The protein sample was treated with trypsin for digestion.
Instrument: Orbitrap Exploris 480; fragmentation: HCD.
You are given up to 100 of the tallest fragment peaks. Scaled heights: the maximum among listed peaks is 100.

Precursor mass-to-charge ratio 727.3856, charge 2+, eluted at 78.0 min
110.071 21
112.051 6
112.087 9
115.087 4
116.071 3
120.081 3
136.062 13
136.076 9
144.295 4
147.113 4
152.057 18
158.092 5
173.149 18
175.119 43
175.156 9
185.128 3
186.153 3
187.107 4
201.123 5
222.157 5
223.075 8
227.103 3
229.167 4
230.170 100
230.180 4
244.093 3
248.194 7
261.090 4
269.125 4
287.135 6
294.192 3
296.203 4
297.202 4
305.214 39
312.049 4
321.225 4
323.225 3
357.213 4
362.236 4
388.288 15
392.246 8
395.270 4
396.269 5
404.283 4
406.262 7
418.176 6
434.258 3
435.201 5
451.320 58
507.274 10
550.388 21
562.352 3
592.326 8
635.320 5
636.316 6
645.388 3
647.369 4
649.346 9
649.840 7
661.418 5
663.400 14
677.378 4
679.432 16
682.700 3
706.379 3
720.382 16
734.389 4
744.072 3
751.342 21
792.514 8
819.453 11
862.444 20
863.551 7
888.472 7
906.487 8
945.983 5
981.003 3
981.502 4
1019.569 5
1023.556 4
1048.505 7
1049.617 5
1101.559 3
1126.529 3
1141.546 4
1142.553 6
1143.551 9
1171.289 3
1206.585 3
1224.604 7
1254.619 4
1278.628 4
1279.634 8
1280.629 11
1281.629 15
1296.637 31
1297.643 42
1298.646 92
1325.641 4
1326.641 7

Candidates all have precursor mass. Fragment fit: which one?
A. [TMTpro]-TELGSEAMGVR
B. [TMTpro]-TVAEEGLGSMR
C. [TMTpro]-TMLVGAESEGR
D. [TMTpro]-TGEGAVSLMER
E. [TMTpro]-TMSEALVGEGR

D. Ion matches (b and y): 4 for A, 4 for B, 4 for C, 13 for D and 4 for E.

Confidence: 99%
Marked peaks: 112.087 Imm-R-17 | 158.092 y1-17 | 175.119 y1 | 287.135 y2-17 | 305.214 cleaved tag | 406.262 b1 | 418.176 y3-17 | 435.201 y3 | 592.326 b3 | 635.320 y5 | 649.346 b4 | 720.382 b5 | 734.389 y6 | 819.453 b6 | 862.444 y8 | 888.472 b7-18 | 906.487 b7 | 1019.569 b8 | 1048.505 y10